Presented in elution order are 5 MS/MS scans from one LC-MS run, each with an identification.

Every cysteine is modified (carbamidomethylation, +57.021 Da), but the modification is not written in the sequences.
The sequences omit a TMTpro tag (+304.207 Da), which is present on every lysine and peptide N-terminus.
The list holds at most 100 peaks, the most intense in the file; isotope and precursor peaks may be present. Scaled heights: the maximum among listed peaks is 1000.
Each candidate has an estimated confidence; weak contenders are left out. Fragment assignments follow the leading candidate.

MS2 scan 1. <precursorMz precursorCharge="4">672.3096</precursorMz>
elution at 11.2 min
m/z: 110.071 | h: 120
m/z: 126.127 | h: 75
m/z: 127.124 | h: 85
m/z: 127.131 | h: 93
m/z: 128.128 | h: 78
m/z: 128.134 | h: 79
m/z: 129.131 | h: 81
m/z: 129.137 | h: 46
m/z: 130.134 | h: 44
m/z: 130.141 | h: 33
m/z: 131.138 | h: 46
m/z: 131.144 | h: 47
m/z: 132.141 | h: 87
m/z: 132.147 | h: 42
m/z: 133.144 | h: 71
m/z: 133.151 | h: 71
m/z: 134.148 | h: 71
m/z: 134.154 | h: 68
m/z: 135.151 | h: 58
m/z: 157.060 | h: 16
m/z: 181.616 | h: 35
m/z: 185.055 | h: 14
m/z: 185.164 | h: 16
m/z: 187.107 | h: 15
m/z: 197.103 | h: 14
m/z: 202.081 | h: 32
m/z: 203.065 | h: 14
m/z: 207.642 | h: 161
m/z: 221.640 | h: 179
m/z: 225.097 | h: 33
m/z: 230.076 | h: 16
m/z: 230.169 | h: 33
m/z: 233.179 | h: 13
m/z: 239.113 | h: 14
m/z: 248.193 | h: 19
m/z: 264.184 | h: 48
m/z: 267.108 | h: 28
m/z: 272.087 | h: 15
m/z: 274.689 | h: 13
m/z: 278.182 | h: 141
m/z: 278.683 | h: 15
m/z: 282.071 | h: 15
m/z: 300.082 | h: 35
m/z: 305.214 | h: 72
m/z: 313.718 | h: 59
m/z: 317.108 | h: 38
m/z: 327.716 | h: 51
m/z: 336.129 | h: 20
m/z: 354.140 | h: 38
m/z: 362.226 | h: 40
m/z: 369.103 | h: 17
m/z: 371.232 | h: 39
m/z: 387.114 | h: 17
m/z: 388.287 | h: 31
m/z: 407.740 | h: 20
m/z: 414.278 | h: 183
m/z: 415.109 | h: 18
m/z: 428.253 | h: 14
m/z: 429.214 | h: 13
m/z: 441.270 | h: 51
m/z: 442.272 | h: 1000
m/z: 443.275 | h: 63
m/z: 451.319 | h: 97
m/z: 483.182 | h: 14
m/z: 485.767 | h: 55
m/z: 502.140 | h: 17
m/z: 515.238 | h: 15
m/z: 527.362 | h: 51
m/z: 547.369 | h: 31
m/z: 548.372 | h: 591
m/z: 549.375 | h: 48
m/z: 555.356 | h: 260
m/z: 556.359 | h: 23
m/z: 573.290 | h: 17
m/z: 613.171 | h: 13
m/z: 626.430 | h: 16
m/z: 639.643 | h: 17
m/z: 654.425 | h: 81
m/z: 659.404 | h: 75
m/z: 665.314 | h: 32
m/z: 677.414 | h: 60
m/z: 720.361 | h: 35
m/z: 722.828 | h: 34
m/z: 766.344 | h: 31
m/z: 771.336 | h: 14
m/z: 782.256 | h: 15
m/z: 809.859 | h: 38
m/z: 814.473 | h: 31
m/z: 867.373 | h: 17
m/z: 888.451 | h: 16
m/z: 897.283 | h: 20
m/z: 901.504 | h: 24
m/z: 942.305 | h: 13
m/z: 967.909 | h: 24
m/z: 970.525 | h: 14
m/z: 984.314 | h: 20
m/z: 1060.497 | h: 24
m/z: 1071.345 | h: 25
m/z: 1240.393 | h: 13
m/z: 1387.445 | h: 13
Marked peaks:
y1 451.319
y2 548.372
y2(2+) 274.689
y3 677.414
y4 814.473
y4(2+) 407.740
y5 901.504
y7(2+) 573.290
b1 442.272
b1(2+) 221.640
b2 555.356
b2(2+) 278.182
b3 654.425
b3(2+) 327.716
b4(2+) 371.232
b5(2+) 428.253
b6 970.525
b6(2+) 485.767
y3-H2O 659.404
y9-H3PO4(2+) 665.314
y10-H3PO4(2+) 722.828
y11-H3PO4(2+) 766.344
y12-H3PO4(2+) 809.859
y13-H3PO4(2+) 867.373
y15-H3PO4(2+) 967.909
b4-H2O(2+) 362.226
a1 414.278
a2 527.362
a3 626.430
internal DS-H2O 185.055
internal VS 187.107
internal SH-CO 197.103
internal SN 202.081
internal DS 203.065
internal SH 225.097
internal ND 230.076
internal HE-CO 239.113
internal HE 267.108
internal SND 317.108
internal ESH-H2O 336.129
internal ESH 354.140
internal ESHE 483.182
H immonium 110.071
intact tag 305.214
reporter 126.127
reporter 127.124
reporter 127.131
reporter 128.128
reporter 128.134
reporter 129.131
reporter 129.137
reporter 130.134
reporter 130.141
reporter 131.138
reporter 131.144
reporter 132.141
reporter 132.147
reporter 133.144
reporter 133.151
reporter 134.148
reporter 134.154
reporter 135.151
b2(2+) isotope 278.683
b1 isotope 443.275
y2 isotope 549.375
b2 isotope 556.359
Call: HIVSNDSSDS[+79.9663]DDESHEPK (strong)
Formula: C95[13C]14H171N26[15N]4O46P
Theoretical neutral mass: 2685.2052 Da
Order taken from the database: S7-D11, D12-E13

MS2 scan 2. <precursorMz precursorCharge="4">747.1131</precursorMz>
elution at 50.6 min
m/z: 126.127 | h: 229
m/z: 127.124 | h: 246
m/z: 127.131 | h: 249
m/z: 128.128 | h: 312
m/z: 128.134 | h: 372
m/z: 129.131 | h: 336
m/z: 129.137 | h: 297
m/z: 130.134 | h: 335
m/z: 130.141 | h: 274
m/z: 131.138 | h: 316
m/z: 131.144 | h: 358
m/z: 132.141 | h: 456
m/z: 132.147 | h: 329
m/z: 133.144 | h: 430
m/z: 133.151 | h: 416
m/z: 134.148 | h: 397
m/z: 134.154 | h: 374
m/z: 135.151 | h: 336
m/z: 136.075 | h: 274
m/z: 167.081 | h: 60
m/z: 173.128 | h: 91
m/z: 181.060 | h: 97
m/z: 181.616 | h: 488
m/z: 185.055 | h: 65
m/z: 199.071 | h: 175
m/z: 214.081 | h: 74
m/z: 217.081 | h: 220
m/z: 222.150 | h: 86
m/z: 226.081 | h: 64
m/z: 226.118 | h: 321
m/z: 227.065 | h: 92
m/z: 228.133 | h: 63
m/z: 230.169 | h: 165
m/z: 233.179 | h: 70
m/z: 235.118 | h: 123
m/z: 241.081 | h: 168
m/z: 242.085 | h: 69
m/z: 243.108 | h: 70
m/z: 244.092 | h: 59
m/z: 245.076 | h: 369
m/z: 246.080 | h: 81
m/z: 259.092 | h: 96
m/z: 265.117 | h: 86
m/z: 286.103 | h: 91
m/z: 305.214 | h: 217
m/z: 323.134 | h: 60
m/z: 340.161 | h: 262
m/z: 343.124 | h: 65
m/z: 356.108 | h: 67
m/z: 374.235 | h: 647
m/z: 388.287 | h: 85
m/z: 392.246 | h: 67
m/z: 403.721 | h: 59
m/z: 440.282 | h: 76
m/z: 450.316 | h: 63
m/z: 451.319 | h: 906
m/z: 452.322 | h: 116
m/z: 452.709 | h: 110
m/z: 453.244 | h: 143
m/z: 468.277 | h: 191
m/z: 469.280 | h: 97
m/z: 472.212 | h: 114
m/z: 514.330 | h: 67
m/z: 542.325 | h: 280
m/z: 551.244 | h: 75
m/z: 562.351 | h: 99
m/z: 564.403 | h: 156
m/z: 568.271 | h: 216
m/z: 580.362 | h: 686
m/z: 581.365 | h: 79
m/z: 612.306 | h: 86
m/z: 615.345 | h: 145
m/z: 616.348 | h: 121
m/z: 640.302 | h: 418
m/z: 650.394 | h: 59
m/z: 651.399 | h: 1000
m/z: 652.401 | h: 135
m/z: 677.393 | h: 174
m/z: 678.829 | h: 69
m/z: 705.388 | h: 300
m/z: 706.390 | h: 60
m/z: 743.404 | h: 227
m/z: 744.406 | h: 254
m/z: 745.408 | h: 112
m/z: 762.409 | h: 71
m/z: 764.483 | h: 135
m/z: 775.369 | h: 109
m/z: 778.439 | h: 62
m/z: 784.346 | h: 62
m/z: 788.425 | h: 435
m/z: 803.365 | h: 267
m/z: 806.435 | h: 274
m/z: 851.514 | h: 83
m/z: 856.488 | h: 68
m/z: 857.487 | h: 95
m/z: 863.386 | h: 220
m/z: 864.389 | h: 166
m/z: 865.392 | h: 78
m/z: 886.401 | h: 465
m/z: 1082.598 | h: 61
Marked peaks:
y1 451.319
y2 580.362
y3 651.399
y4 764.483
y5 851.514
y8 1082.598
b1 472.212
b3 640.302
b4 803.365
y2-H2O 562.351
y4-NH3(2+) 374.235
b3-H3PO4 542.325
b4-H3PO4 705.388
b5-H3PO4 806.435
b5-H2O 886.401
a3 612.306
a4 775.369
internal SE-H2O 199.071
internal SE 217.081
internal PQ 226.118
internal NL 228.133
internal QN 243.108
internal YT 265.117
internal PQN 340.161
internal PQNL 453.244
internal PQNLD 568.271
Y immonium 136.075
intact tag 305.214
reporter 126.127
reporter 127.124
reporter 127.131
reporter 128.128
reporter 128.134
reporter 129.131
reporter 129.137
reporter 130.134
reporter 130.141
reporter 131.138
reporter 131.144
reporter 132.141
reporter 132.147
reporter 133.144
reporter 133.151
reporter 134.148
reporter 134.154
reporter 135.151
y1 isotope 452.322
y2 isotope 581.365
y3 isotope 652.401
b4-H3PO4 isotope 706.390
Call: S[+79.9663]PAYTPQNLDSESESGSSIAEK (very strong)
Formula: C111[13C]14H200N27[15N]4O50P
Theoretical neutral mass: 2984.4149 Da
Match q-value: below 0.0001
Order taken from the database: P2-A3, T5-E14, S15-S17

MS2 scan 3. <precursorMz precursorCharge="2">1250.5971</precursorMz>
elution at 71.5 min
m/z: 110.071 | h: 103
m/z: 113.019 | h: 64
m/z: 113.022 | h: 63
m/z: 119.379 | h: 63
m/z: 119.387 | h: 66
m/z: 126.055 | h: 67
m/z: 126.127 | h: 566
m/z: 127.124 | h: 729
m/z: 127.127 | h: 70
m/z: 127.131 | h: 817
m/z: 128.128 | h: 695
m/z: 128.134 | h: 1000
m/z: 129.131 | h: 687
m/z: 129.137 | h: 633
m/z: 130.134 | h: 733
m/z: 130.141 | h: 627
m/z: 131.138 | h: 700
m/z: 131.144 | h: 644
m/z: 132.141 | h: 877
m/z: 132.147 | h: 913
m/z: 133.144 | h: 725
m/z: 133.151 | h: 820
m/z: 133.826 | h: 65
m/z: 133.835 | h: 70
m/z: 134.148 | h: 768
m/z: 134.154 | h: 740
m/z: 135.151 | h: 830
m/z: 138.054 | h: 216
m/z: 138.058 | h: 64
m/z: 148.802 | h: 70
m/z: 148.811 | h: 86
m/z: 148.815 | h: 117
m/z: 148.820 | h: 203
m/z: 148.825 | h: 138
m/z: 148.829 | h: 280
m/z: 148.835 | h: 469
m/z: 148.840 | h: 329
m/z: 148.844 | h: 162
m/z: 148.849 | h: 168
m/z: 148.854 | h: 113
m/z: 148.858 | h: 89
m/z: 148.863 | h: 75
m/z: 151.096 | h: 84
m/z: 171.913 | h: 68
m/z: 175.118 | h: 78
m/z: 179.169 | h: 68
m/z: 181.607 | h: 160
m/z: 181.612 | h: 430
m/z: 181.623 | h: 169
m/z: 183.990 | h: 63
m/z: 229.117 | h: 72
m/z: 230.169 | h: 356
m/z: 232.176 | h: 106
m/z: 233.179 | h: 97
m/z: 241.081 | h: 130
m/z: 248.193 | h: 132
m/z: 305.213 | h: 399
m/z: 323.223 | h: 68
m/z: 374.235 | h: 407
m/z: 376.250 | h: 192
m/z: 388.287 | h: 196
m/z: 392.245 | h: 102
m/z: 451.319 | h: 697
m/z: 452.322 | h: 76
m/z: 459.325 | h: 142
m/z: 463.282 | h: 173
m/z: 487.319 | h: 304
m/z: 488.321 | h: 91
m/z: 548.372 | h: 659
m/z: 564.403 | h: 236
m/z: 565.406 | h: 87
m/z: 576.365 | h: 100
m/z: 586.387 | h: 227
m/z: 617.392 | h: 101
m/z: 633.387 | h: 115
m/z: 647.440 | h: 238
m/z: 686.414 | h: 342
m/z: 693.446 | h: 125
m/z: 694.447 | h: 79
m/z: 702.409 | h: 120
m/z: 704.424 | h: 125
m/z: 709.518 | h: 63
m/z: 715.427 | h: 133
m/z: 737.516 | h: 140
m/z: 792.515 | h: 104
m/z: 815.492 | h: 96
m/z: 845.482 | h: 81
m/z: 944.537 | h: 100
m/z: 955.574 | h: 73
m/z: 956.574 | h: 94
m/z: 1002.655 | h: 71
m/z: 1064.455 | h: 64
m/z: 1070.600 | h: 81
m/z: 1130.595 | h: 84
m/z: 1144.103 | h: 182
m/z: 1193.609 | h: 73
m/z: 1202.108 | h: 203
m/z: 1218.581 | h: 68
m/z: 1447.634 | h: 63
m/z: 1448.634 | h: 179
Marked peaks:
y1 451.319
y2 564.403
y3 693.446
y4 792.515
y5 955.574
y6 1070.600
b2-H3PO4 487.319
b3-H3PO4 586.387
b4-H3PO4 715.427
b10-H3PO4 1447.634
intact tag 305.213
reporter 126.127
reporter 127.124
reporter 127.127
reporter 127.131
reporter 128.128
reporter 128.134
reporter 129.131
reporter 129.137
reporter 130.134
reporter 130.141
reporter 131.138
reporter 131.144
reporter 132.141
reporter 132.147
reporter 133.144
reporter 133.151
reporter 134.148
reporter 134.154
reporter 135.151
y1 isotope 452.322
b2-H3PO4 isotope 488.321
y2 isotope 565.406
y3 isotope 694.447
Call: S[+79.9663]IVEEEEDDDYVELK (very strong)
Formula: C93[13C]14H169N18[15N]4O43P
Theoretical neutral mass: 2499.1803 Da
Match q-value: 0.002
Order taken from the database: S1-D9

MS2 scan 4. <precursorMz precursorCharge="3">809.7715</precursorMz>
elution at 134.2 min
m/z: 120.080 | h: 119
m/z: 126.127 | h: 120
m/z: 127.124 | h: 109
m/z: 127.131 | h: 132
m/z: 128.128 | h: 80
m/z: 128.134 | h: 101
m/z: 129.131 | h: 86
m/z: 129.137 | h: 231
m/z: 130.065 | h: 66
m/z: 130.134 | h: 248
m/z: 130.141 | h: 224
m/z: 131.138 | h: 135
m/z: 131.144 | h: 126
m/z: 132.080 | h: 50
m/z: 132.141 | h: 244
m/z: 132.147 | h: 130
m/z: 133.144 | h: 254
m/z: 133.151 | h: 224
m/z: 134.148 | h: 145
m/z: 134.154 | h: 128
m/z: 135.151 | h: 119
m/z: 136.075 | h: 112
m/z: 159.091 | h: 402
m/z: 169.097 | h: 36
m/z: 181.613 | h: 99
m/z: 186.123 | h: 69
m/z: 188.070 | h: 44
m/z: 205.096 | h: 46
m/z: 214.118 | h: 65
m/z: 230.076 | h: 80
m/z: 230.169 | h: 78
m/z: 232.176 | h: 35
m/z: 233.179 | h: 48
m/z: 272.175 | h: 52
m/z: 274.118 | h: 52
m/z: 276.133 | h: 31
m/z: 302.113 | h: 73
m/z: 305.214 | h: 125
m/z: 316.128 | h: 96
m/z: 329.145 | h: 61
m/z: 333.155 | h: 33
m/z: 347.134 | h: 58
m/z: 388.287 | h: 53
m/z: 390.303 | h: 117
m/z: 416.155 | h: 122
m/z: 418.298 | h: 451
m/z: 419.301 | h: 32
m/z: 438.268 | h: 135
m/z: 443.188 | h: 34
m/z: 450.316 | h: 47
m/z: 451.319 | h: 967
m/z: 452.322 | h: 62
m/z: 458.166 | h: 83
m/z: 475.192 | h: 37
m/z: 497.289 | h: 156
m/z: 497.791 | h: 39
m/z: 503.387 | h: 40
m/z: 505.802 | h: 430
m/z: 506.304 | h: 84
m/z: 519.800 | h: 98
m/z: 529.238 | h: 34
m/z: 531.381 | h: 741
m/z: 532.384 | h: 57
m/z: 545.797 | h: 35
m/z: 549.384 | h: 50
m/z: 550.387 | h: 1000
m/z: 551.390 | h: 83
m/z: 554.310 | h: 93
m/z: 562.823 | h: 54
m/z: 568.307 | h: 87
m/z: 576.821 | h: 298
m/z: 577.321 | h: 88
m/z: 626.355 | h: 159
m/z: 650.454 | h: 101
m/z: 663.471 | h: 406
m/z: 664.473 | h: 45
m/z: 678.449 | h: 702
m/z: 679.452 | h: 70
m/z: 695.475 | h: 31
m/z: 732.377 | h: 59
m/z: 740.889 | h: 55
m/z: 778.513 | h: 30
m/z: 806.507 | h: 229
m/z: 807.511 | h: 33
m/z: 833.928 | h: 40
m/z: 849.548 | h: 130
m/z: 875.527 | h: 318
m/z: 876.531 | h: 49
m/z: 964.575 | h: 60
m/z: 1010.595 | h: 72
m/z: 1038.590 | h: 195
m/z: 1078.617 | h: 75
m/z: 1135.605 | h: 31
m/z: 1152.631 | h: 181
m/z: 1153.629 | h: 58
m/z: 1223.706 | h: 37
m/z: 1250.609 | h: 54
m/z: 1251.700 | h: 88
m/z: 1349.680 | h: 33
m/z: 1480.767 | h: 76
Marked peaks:
y1 451.319
y2 550.387
y3 663.471
y4 849.548
y5 964.575
y6 1078.617
b1 418.298
b2 531.381
b3 678.449
b4 806.507
b7 1250.609
b8 1349.680
b5-H3PO4 875.527
b6-H3PO4 1038.590
b7-H3PO4 1152.631
b8-H3PO4 1251.700
b10-H3PO4 1480.767
a1 390.303
a2 503.387
a3 650.454
a4 778.513
internal NV-CO 186.123
internal NV 214.118
internal ND 230.076
internal DW-CO 274.118
internal FQ 276.133
internal DW 302.113
internal VND 329.145
internal NDW 416.155
internal NVND 443.188
internal NDWL 529.238
F immonium 120.080
Y immonium 136.075
W immonium 159.091
intact tag 305.214
reporter 126.127
reporter 127.124
reporter 127.131
reporter 128.128
reporter 128.134
reporter 129.131
reporter 129.137
reporter 130.134
reporter 130.141
reporter 131.138
reporter 131.144
reporter 132.141
reporter 132.147
reporter 133.144
reporter 133.151
reporter 134.148
reporter 134.154
reporter 135.151
b1 isotope 419.301
y1 isotope 452.322
b2 isotope 532.384
y2 isotope 551.390
y3 isotope 664.473
b3 isotope 679.452
b4 isotope 807.511
b5-H3PO4 isotope 876.531
b7-H3PO4 isotope 1153.629
Call: LLFQS[+79.9663]YNVNDWLVK (very strong)
Formula: C99[13C]14H174N21[15N]4O31P
Theoretical neutral mass: 2426.2896 Da
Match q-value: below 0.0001
Order taken from the database: S5-N7

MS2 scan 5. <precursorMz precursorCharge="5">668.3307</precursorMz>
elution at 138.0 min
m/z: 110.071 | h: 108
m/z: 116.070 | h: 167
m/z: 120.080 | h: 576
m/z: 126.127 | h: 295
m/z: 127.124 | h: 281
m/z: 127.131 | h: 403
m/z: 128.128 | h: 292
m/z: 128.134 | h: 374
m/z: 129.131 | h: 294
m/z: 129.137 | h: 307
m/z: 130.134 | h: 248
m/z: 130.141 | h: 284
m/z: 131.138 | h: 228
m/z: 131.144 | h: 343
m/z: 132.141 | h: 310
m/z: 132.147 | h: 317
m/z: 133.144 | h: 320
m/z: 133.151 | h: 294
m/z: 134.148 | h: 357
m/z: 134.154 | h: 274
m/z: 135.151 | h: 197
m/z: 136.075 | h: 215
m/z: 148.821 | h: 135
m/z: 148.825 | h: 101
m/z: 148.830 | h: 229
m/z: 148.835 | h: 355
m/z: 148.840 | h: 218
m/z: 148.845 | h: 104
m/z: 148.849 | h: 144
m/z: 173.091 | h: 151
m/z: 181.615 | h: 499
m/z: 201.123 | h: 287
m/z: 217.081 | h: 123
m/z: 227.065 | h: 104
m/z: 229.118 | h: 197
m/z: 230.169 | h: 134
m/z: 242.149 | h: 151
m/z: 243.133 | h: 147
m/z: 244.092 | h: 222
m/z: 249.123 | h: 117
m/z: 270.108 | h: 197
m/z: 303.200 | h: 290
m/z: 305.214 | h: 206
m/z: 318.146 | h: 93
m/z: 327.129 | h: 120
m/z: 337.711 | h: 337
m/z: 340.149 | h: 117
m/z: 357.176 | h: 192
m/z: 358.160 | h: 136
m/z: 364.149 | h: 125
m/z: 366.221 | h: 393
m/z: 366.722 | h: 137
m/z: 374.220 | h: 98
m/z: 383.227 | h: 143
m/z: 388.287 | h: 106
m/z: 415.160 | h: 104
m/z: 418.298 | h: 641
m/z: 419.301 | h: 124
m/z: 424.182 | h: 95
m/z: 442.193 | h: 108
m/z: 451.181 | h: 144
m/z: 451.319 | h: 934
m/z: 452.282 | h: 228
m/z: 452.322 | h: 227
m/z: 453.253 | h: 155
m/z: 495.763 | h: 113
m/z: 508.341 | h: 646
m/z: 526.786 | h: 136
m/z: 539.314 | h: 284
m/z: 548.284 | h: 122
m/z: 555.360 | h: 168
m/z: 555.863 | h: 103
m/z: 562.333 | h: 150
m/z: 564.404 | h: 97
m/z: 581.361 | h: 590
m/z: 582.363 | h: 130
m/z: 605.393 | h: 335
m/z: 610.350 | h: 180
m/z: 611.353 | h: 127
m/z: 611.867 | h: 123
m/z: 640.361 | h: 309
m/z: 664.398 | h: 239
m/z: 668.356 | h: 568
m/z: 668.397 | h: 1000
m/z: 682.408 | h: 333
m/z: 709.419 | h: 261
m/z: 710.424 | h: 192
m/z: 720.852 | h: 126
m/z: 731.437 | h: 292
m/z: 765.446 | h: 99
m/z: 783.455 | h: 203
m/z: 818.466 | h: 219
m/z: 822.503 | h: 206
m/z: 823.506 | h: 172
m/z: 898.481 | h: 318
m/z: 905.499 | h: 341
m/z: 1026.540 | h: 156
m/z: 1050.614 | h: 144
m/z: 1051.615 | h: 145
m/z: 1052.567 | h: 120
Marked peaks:
y1 451.319
y2 508.341
y3 605.393
y3(2+) 303.200
b1 418.298
b2 581.361
b3 682.408
b4 783.455
b5 898.481
b6 1026.540
y4-H3PO4(2+) 337.711
y5-H3PO4 731.437
y5-H3PO4(2+) 366.221
y6-H3PO4 818.466
y7-H3PO4 905.499
y7-H3PO4(2+) 453.253
y8-H3PO4 1052.567
y8-H3PO4(2+) 526.786
b3-H2O 664.398
b4-H2O 765.446
internal DI-CO 201.123
internal TD 217.081
internal DI 229.118
internal LQ 242.149
internal LE 243.133
internal DQ 244.092
internal TF 249.123
internal DLE-H2O 340.149
internal LQD 357.176
internal DLE 358.160
internal TFD 364.149
internal STFD 451.181
F immonium 120.080
Y immonium 136.075
intact tag 305.214
reporter 126.127
reporter 127.124
reporter 127.131
reporter 128.128
reporter 128.134
reporter 129.131
reporter 129.137
reporter 130.134
reporter 130.141
reporter 131.138
reporter 131.144
reporter 132.141
reporter 132.147
reporter 133.144
reporter 133.151
reporter 134.148
reporter 134.154
reporter 135.151
y5-H3PO4(2+) isotope 366.722
b1 isotope 419.301
y1 isotope 452.322
b2 isotope 582.363
Call: LYTTDQSTFDILQDLEFSSGS[+79.9663]PGK (very strong)
Formula: C133[13C]14H228N29[15N]4O52P
Theoretical neutral mass: 3336.6300 Da
Order taken from the database: S7-S21

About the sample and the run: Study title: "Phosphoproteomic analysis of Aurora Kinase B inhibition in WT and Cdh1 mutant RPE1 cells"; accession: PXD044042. The origin of the sample is Homo sapiens. Sample details: strain: RPE1; material: cells; tmt mix: wild type and Cdh1 mutant, barasertib and untreated. The digest was prepared with trypsin. Data were collected with HCD fragmentation on Orbitrap Eclipse.